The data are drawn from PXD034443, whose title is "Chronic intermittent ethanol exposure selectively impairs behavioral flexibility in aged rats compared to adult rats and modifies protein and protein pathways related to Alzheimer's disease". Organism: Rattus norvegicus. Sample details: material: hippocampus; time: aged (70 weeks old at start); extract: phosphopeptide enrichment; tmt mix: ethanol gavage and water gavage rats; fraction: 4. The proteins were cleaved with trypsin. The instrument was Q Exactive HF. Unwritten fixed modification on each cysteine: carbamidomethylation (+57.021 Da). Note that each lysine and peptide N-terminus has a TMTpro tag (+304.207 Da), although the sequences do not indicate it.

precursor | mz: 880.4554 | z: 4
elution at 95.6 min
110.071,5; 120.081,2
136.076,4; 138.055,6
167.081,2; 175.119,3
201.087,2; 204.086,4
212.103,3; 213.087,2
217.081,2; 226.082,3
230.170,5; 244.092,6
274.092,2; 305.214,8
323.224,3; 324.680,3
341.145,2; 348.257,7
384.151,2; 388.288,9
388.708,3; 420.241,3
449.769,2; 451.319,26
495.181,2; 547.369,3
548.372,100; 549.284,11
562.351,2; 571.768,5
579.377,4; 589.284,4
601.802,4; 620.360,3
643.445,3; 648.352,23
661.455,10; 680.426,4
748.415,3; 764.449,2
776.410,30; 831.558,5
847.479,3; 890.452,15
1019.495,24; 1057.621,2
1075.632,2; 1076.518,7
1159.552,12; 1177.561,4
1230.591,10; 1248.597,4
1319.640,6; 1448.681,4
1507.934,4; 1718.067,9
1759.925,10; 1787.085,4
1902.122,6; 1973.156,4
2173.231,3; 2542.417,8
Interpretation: DEVQNEGTAAEADS[Phospho]PLKEDGLLPK, probability 99%
Mods: phosphorylation on S14
Elemental formula: C130[13C]21H248N31[15N]6O55P
Explained intensity: 75%
Bonds covered: 18 of 23
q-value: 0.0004
Protein match: Cell cycle and apoptosis regulator 2 (Ccar2, F1LM55)
Species: Rattus norvegicus
Precursor neutral mass: 3517.792 Da
Fragment assignments: 451.319 (y1) | 548.372 (y2) | 661.455 (y3) | 831.558 (y5) | 1075.632 (y7) | 1507.934 (y8) | 1718.067 (y10) | 420.241 (b1) | 549.284 (b2) | 648.352 (b3) | 776.410 (b4) | 890.452 (b5) | 1019.495 (b6) | 1076.518 (b7) | 1177.561 (b8) | 1248.597 (b9) | 1319.640 (b10) | 1448.681 (b11) | 643.445 (y3-18) | 1057.621 (y7-18) | 1787.085 (y11-98) | 1902.122 (y12-98) | 1973.156 (y13-98) | 2173.231 (y15-98) | 1159.552 (b8-18) | 1230.591 (b9-18) | 620.360 (a3) | 748.415 (a4) | 201.087 (int AE) | 226.082 (int NE-18) | 244.092 (int NE) | 562.351 (int KE) | 305.214 (tag ion)